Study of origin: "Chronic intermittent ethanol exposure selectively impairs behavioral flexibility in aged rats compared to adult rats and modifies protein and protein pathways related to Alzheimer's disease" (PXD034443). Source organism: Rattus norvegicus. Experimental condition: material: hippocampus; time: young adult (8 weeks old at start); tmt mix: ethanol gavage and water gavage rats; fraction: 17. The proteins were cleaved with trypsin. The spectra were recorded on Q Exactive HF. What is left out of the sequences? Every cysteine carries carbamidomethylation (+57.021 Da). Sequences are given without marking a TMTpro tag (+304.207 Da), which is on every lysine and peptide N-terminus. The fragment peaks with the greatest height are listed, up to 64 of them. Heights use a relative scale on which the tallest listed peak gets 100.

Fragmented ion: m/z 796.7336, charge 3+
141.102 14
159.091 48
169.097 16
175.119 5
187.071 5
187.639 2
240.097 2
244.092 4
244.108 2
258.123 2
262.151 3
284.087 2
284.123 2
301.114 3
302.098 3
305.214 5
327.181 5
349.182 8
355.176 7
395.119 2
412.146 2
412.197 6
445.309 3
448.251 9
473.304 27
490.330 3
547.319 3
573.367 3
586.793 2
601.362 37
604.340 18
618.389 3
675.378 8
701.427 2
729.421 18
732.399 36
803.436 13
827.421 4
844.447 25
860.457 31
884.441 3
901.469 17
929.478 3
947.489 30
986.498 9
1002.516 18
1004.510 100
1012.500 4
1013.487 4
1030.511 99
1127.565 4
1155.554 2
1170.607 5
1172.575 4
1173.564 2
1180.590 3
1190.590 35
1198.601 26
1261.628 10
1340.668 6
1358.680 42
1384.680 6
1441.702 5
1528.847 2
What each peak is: 175.119 y1 | 262.151 y2 | 349.182 y3 | 448.251 y4 | 547.319 y5 | 604.340 y6 | 675.378 y7 | 732.399 y8 | 803.436 y9 | 860.457 y10 | 947.489 y11 | 1004.510 y12 | 1190.590 y13 | 1261.628 y14 | 1358.680 y15 | 473.304 b2 | 601.362 b3 | 729.421 b4 | 844.447 b5 | 901.469 b6 | 1030.511 b7 | 1127.565 b8 | 1198.601 b9 | 1384.680 b10 | 1441.702 b11 | 929.478 y11-18 | 986.498 y12-18 | 1172.575 y13-18 | 1173.564 y13-17 | 586.793 y13-18^2 | 1340.668 y15-18 | 827.421 b5-17 | 884.441 b6-17 | 1012.500 b7-18 | 1013.487 b7-17 | 1180.590 b9-18 | 445.309 a2 | 573.367 a3 | 701.427 a4 | 1002.516 a7 | 1170.607 a9 | 141.102 internal PA-28 | 169.097 internal PA | 187.071 internal GE | 244.092 internal QD | 244.108 internal WG | 258.123 internal AW | 284.087 internal DGE-18 | 284.123 internal GEP | 301.114 internal QDG | 302.098 internal DGE | 355.176 internal PAW | 412.197 internal PAWG | 159.091 imm. W | 305.214 cleaved tag
Proposed sequence: PAQQDGEPAWGSGAGAGVVSSR
Estimated confidence: 0.99
Molecular formula: C95[13C]7H159N29[15N]2O35; Precursor mass error: -0.0 ppm; Explained intensity: 97%; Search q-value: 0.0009; From protein: Reticulon-1 (Rtn1, Q64548); Residues: 38-59; Species: Rattus norvegicus; Measured neutral mass: 2387.179 Da